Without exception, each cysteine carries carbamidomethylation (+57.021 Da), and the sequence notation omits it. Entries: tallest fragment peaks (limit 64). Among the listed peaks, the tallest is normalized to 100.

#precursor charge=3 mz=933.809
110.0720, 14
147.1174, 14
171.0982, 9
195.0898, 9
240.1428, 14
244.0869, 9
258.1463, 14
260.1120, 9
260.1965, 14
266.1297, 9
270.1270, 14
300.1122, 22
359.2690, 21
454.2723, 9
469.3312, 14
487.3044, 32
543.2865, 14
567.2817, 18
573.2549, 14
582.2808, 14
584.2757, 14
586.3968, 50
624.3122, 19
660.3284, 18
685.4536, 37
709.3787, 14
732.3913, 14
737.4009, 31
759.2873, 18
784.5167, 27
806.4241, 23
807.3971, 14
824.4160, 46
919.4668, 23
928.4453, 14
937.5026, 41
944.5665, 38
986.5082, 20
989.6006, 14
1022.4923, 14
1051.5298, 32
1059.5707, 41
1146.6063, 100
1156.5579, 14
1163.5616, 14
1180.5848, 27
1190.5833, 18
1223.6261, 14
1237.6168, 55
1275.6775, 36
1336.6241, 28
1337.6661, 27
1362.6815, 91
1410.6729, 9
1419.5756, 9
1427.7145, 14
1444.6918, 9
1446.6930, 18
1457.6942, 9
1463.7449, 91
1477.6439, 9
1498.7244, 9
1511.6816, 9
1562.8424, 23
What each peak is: 147.1174 y1 +K, 260.1965 y2 +L, 359.2690 y3 +V, 487.3044 y4 +Q, 586.3968 y5 +V, 685.4536 y6 +V, 784.5167 y7 +V, 944.5665 y8 +C, 1059.5707 y9 +D, 1146.6063 y10 +S, 1275.6775 y11 +E, 1362.6815 y12 +S, 1463.7449 y13 +T, 732.3913 y13++, 1562.8424 y14 +V, 195.0898 b2 +GH, 266.1297 b3 +A, 567.2817 b6 +STL, 624.3122 b7 +G, 737.4009 b8 +L, 824.4160 b9 +S, 937.5026 b10 +L, 1051.5298 b11 +N, 1180.5848 b12 +E, 1237.6168 b13 +G, 928.4453 b19++, 1446.6930 y13-NH3, 806.4241 b9-H2O, 919.4668 b10-H2O, 1163.5616 b12-NH3, 582.2808 b12-NH3++, 660.3284 b14-NH3++, 258.1463 internal-GLS, 110.0720 Imm-H
Best hit: GHASTLGLSLNEGVTSESDCVVVQVLK, 0.99
Mods: only the fixed ones
Formula: C118H199N33O43S
Matched intensity: 72%
Bond coverage: 23 of 26
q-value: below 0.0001

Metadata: Digestion was done with trypsin.